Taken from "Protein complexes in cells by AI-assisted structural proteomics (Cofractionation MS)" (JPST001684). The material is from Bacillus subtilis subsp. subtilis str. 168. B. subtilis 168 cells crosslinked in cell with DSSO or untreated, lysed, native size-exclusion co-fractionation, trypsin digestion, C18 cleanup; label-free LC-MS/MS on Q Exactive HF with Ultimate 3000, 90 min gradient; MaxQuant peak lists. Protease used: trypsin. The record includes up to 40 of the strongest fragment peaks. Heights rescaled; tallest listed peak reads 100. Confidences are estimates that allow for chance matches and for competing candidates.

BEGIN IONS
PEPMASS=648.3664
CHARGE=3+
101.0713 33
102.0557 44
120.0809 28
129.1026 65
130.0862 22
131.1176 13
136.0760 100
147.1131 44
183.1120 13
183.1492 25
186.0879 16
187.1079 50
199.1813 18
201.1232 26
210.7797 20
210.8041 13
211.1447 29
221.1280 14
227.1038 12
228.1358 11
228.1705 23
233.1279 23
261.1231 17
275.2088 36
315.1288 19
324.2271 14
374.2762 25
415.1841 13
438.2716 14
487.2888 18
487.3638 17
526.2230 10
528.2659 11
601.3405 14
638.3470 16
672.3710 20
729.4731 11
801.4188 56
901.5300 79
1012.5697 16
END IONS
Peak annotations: 147.1131 (y1+ +K), 275.2088 (y2+ +K), 374.2762 (y3+ +V), 487.3638 (y4+ +I), 729.4731 (y6+ +EL), 901.5300 (y8+ +GD), 261.1231 (b2+ +YP), 487.2888 (b4+ +LL), 601.3405 (b5+ +N), 672.3710 (b6+ +A), 801.4188 (b7+ +E), 129.1026 (y1-H2O+), 130.0862 (y1-NH3+), 1012.5697 (y9-NH3+), 233.1279 (a2+), 183.1492 (int(PL-CO)), 186.0879 (int(NA)), 211.1447 (int(PL)), 228.1358 (int(LN)), 228.1705 (int(VK)), 315.1288 (int(NAE)), 324.2271 (int(PLL)), 415.1841 (int(GDEL)), 438.2716 (int(PLLN)), 638.3470 (int(PLLNAE)), 101.0713 (Q immonium), 102.0557 (E immonium), 136.0760 (Y immonium)
Sequences that fit: {"YPLLNAEIQGDELIVKK": "very high, 98%"}
Mods: none
Calculated mass: 1942.0775 Da
Intensity explained: 78%
Protein match: Dihydrolipoyllysine-residue succinyltransferase component of 2-oxoglutarate dehydrogenase complex (odhB, P16263)
Measured neutral mass: 1942.077 Da
Order not shown by the fragments: Y1-P2, I8-Q9, G10-D11, E12-L13